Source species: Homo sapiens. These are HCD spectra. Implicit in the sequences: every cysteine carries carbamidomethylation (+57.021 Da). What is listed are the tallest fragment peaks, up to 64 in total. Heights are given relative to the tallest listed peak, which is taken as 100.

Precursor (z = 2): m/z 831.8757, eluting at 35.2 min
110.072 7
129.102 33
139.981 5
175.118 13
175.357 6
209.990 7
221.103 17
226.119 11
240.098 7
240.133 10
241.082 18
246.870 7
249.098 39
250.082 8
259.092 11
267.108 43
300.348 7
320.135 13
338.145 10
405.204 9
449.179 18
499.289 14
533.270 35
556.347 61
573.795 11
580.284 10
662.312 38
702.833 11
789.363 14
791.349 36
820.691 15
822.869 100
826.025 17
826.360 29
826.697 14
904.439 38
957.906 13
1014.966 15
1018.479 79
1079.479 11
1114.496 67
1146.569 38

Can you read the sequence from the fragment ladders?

The precursor sits at m/z 831.8757 with charge 2+, so the neutral mass is 1661.737 Da.

The y ions, taken from the C-terminus, build up from water plus a proton (19.018):
y1 175.118: +156.100 = R
y3 405.204: +230.086 = a gap that could be E + T
y4 533.270: +128.066 = Q
y5 662.312: +129.042 = E
y6 791.349: +129.037 = E
y7 904.439: +113.090 = L/I
y8 1018.479: +114.040 = N
y9 1146.569: +128.090 = K
From the end of the y ladder to the whole peptide (MH+): 516.18 = a gap, left open

Combined: <516.18>KNLEEQ<230.086>R. These steps give only the mass of each gap. Any L could be I.

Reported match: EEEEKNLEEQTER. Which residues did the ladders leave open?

516.18 Da is EEEE, whose residues add up to 516.170.
230.086 Da is TE, whose residues add up to 230.090.
The whole peptide comes to 1661.738 Da, against 1661.737 measured.

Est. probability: 99%
Peaks accounted for: 175.12 is y(1) | 241.08 is b(2)-H2O | 259.09 is b(2) | 405.20 is y(3) | 533.27 is y(4) | 573.80 is y(9)++ | 662.31 is y(5) | 702.83 is y(11)++ | 791.35 is y(6) | 822.87 is precursor-H2O++ | 904.44 is y(7) | 1018.48 is y(8) | 1146.57 is y(9)